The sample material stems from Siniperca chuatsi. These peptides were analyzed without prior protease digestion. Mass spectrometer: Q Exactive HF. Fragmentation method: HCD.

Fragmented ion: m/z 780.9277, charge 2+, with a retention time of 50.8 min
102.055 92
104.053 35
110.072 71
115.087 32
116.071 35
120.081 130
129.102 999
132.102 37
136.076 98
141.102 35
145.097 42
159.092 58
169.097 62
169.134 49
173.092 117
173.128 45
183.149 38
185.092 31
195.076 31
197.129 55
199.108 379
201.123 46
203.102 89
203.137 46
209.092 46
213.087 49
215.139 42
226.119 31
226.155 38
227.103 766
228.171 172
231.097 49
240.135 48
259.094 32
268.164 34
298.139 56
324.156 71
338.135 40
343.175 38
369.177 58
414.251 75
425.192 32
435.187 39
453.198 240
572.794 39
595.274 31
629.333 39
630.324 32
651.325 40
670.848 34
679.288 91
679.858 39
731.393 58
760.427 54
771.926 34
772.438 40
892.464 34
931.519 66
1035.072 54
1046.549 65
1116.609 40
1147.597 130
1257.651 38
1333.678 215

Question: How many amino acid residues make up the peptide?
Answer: 14 amino acid residues.

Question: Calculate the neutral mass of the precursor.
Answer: 1559.841 Da = 2 × (m/z − 1.00728).

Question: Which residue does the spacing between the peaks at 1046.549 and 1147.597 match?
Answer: The gap amounts to 101.048; the matching residue is threonine (T) at residue mass 101.048.

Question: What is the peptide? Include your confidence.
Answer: {"VKWTDAERSAITAL": "near certain"}

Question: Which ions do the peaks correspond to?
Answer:
ion	m/z
y1 +L	132.102
y2 +A	203.137
y9	931.519
y10 +D	1046.549
y11 +T	1147.597
y12 +W	1333.678
y13²⁺ +K	731.393
b2 +VK	228.171
b3 +W	414.251
b5 +TD	630.324
b10²⁺	572.794
b11 +I	1257.651
b11²⁺	629.333
b12²⁺ +T	679.858
b12-H2O²⁺	670.848
p-H2O²⁺	771.926
Imm-E	102.055
Imm-W	159.092

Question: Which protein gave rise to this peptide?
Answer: Hemoglobin beta-A chain (Q2KKV2), residues 2 to 15.

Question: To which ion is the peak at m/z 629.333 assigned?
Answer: Peak m/z 629.333 -> b11²⁺: the first 11 residues (VKWTDAERSAI), charge 2+.